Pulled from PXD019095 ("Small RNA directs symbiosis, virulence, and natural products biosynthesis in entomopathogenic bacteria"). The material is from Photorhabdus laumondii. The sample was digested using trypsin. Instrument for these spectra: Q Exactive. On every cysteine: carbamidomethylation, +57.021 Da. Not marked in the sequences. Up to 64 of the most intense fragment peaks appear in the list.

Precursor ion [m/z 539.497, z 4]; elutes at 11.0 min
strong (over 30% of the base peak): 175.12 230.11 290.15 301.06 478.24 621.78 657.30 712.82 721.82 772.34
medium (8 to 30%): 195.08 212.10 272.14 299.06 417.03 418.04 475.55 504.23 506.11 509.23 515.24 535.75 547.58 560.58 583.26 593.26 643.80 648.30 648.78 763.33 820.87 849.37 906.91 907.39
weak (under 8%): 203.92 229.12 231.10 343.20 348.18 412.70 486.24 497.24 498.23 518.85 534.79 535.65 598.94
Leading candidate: TQLDGPTEAGDDHDREKN(deam)R, 0.90
Mods: deamidation on N18
Molecular formula: C85H135N29O37
Bond coverage: 13 of 18
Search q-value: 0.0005
Species: Photorhabdus laumondii
Ions assigned: 175.12 (y1); 212.10 (b2-H2O); 229.12 (internal-LD); 230.11 (b2); 231.10 (internal-TE); 272.14 (y2-H2O); 290.15 (y2); 343.20 (b3); 478.24 (y7++); 497.24 (b5-H2O); 498.23 (b5-NH3); 515.24 (b5); 535.75 (y8++); 547.58 (y14+++); 593.26 (y9++); 621.78 (y10++); 648.30 (y11-H2O++); 648.78 (y11-NH3++); 657.30 (y11++); 712.82 (y12-H2O++); 721.82 (y12++); 763.33 (y13-H2O++); 772.34 (y13++); 820.87 (y14++); 849.37 (y15++)